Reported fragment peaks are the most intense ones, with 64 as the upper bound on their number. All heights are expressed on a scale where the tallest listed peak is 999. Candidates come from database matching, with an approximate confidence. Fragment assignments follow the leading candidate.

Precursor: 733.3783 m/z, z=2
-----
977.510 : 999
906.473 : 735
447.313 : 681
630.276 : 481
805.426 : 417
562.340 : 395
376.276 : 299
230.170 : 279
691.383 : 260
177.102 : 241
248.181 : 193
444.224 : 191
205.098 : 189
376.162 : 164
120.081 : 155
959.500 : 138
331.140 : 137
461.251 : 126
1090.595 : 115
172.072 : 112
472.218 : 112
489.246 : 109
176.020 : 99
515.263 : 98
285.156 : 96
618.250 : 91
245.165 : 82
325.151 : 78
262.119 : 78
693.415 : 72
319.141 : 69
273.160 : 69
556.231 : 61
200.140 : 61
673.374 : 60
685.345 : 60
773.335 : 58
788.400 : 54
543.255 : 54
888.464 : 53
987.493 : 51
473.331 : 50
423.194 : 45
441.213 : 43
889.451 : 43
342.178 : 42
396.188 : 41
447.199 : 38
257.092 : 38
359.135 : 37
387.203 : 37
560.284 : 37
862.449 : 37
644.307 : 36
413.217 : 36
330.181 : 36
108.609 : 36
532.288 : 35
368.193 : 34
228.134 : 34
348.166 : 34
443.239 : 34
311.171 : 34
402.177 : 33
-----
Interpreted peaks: 120.081 [imm F], 172.072 [int(GN)], 177.102 [a2], 200.140 [int(NI-CO)], 205.098 [b2], 228.134 [int(NI)], 230.170 [cleaved tag], 262.119 [b3], 285.156 [int(GNI)], 319.141 [int(FGN)], 348.166 [a4], 359.135 [b4-NH3], 376.162 [b4], 376.276 [y1], 447.313 [y2], 461.251 [a5], 472.218 [b5-NH3], 489.246 [b5], 532.288 [a6], 543.255 [b6-NH3], 560.284 [b6], 562.340 [y3], 644.307 [b7-NH3], 673.374 [y4-H2O], 691.383 [y4], 788.400 [y5-NH3], 805.426 [y5], 888.464 [y6-H2O], 889.451 [y6-NH3], 906.473 [y6], 959.500 [y7-H2O], 977.510 [y7], 1090.595 [y8]
Best hit: GFGNIATNEDAK[+229.1629]
P(correct): 99%
Mods: a TMT 6/10/11-plex tag on K12 | Precursor mass error: +0.6 ppm | Protein's organism: Mus musculus | Precursor neutral mass: 1464.742 Da | Residues whose order the peaks leave open: G1-F2

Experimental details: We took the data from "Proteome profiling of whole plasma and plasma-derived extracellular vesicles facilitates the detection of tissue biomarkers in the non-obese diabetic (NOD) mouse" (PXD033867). Taxon: Mus musculus. The peptides result from digestion with trypsin. Instrument: Q Exactive HF, HCD.